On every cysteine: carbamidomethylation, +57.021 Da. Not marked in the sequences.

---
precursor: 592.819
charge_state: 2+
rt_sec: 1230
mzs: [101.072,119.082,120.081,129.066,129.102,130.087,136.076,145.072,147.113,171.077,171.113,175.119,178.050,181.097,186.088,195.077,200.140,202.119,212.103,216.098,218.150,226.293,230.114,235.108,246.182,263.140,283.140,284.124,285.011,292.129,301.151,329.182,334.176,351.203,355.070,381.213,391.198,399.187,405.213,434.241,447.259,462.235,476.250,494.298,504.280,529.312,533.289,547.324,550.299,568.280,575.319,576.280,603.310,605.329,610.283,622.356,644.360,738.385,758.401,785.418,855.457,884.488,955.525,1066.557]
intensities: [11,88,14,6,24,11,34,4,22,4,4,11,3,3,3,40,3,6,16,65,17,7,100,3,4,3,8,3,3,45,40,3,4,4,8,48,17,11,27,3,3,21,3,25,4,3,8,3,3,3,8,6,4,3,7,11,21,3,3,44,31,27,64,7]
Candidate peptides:
1) TQAVYQIYAK, probability 0.99
Mods: none
Chemical formula: C55H85N13O16
Monoisotopic mass: 1183.6237 Da
From protein: Protein C-mannosyl-transferase DPY19L3 (Dpy19l3, Q71B07)
Residues: 608-617
Protein's organism: Mus musculus
Measured neutral mass: 1183.623 Da
Stretches of unproven order: T1-Q2
Peak labels: {"101.072": "Imm-Q", "129.102": "y1-H2O", "130.087": "y1-NH3", "136.076": "Imm-Y", "147.113": "y1", "171.113": "int AV", "200.140": "y2-H2O", "202.119": "a2", "212.103": "b2-H2O", "218.150": "y2", "230.114": "b2", "235.108": "int YA", "263.140": "int VY", "283.140": "b3-H2O", "284.124": "b3-NH3", "292.129": "int YQ", "301.151": "b3", "334.176": "int AVY", "381.213": "y3", "391.198": "int VYQ", "405.213": "int YQI", "462.235": "int QAVY", "476.250": "int QIYA", "494.298": "y4", "504.280": "int VYQI", "568.280": "int YQIY", "605.329": "y5-NH3", "622.356": "y5", "785.418": "y6", "884.488": "y7", "955.525": "y8", "1066.557": "y9-NH3"}

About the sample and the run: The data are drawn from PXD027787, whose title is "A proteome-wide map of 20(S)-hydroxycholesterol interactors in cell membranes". Organism(s): Mus musculus. Sample conditions: strain: NIH3T3; material: cell lysate; extract: biotinylated 20(S)-hydroxycholesterol probe pulldown. Digestion enzyme: trypsin. For these spectra the fragmentation method was HCD.